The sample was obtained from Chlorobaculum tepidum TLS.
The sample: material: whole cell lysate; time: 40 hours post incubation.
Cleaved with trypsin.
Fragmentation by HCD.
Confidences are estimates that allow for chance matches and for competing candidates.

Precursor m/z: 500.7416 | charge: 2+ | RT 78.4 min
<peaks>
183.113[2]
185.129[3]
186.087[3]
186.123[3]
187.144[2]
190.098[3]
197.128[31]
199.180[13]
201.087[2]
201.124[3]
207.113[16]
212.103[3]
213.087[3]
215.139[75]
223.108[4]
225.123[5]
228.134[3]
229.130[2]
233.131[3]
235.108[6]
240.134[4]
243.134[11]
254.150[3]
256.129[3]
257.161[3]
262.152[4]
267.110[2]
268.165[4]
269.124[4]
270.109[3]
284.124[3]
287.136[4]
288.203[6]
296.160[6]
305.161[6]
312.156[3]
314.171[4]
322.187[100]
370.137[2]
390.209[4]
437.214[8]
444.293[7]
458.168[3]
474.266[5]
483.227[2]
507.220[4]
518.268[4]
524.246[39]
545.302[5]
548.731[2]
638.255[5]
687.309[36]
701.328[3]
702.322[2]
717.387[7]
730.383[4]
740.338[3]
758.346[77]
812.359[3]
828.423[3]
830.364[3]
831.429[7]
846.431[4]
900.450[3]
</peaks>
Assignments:
322.19	y2 +FR
437.21	y3 +D
524.25	y4 +S
687.31	y5 +Y
758.35	y6 +A
243.13	b2 +EI
314.17	b3 +A
305.16	y2-NH3
507.22	y4-NH3
740.34	y6-H2O
225.12	b2-H2O
296.16	b3-H2O
215.14	a2
185.13	IA internal
207.11	AY-CO internal
235.11	AY internal
Ranked matches:
* EIAYSDFR (confident)
Backbone bonds with an ion: 5 of 7 | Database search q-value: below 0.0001 | Protein: ATP-dependent zinc metalloprotease FtsH (ftsH-1, Q8KG41) | Residues: 52-59 | Species: Chlorobaculum tepidum | Precursor neutral mass: 999.469 Da | Order not shown by the fragments: E1-I2, F7-R8